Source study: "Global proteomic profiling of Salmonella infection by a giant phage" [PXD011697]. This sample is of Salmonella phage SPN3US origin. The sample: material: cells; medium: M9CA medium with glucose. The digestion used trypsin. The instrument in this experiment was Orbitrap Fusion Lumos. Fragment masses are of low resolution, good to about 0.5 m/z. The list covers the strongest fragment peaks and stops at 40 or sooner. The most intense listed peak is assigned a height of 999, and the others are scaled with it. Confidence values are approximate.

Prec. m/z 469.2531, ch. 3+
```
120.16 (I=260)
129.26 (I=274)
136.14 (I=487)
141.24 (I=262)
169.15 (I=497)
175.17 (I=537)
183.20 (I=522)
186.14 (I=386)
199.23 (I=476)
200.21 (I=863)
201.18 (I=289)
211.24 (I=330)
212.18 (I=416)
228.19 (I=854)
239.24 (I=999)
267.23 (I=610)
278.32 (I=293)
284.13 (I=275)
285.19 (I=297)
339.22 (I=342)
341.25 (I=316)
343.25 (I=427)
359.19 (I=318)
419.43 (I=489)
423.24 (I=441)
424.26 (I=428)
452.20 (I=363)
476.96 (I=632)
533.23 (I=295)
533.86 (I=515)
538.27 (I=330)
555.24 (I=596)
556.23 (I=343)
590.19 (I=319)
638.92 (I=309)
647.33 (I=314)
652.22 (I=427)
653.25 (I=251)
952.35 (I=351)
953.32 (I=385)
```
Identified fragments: y(1) +R 175.17 | y(3) +FT 423.24 | y(4) +D 538.27 | y(5) +N 652.22 | y(6)^2+ +K(+57.02) 419.43 | y(7) +D 952.35 | y(7)^2+ 476.96 | y(8)^2+ +L 533.23 | y(9)^2+ +L 590.19 | y(10)^2+ +N 647.33 | b(2) +IN 228.19 | b(3) +L 341.25 | b(5)^2+ +LD 285.19 | a(2) 200.21 | immonium F 120.16
Sequences that fit:
#1 INLLDK(+57.02)NDFTR, 0.90
Modifications: carbamidomethylation on K6
Calculated monoisotopic mass: 1404.7361 Da
Mass error: +1.0 ppm
Explained intensity: 39%
Backbone bonds with an ion: 9 of 10
Observed mass: 1404.737 Da